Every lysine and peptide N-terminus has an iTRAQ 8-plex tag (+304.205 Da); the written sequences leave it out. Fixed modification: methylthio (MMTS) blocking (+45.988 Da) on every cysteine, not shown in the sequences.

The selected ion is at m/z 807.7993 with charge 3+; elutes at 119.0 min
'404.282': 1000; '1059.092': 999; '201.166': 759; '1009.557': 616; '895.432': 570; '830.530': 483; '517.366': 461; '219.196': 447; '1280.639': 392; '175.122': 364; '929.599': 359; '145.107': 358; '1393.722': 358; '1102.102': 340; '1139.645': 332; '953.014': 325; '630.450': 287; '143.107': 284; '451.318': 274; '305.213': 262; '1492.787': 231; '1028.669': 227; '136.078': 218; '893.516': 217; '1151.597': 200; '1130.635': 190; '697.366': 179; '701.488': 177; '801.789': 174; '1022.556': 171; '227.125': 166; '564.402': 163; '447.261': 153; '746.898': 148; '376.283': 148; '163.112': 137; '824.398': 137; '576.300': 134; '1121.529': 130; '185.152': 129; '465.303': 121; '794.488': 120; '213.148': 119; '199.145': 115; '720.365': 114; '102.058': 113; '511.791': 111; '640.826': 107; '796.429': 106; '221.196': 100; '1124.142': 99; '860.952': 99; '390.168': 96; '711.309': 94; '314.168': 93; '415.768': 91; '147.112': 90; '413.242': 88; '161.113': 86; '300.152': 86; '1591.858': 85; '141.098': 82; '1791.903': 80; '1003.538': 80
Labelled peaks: {"175.12": "y1 +R", "893.52": "y5", "447.26": "y5²⁺", "1022.56": "y6 +E", "1151.60": "y7 +E", "576.30": "y7²⁺", "1280.64": "y8 +E", "640.83": "y8²⁺", "1393.72": "y9 +I", "697.37": "y9²⁺", "1492.79": "y10 +V", "746.90": "y10²⁺", "1591.86": "y11 +V", "796.43": "y11²⁺", "860.95": "y12²⁺ +E", "953.01": "y14²⁺ +IA", "1009.56": "y15²⁺ +I", "404.28": "b1 +V", "517.37": "b2 +I", "630.45": "b3 +I", "701.49": "b4 +A", "830.53": "b5 +E", "929.60": "b6 +V", "1028.67": "b7 +V", "1124.14": "b15²⁺", "376.28": "a1", "801.79": "parent-H2O³⁺", "199.15": "VV internal", "413.24": "IAEV internal", "305.21": "intact tag"}
Candidate peptides:
1. VIIAEVVIEEEGNKDR | secure
Molecular formula: C92[13C]14H181N27[15N]2O34
Share of listed intensity explained: 52%
Bond coverage: 12 of 15
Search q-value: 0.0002
Protein: Uncharacterized protein (LLUT_LOCUS14328, A0AAV1WWL0)
Protein positions: 314-329
Order taken from the database: G12-D15

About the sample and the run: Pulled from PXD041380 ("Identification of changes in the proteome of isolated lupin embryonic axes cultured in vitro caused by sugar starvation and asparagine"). Species listed for the study: Lupinus albus and Lupinus mutabilis. The study asks how sugar starvation and asparagine feeding change the proteome of lupin embryonic axes, with a focus on lipid breakdown, peroxisomes and autophagy. Embryonic axes of white lupin and Andean lupin were isolated from imbibed seeds and cultured for 96 h in the dark on Heller medium with or without 60 mM sucrose, each with or without 35 mM asparagine. Proteins were compared by multiplexed iTRAQ labelling in three independent experiments. Sample conditions: material: embryonic axes; time: 96 h in vitro culture; medium: Heller medium. Digestion was done with trypsin. Run on Q Exactive.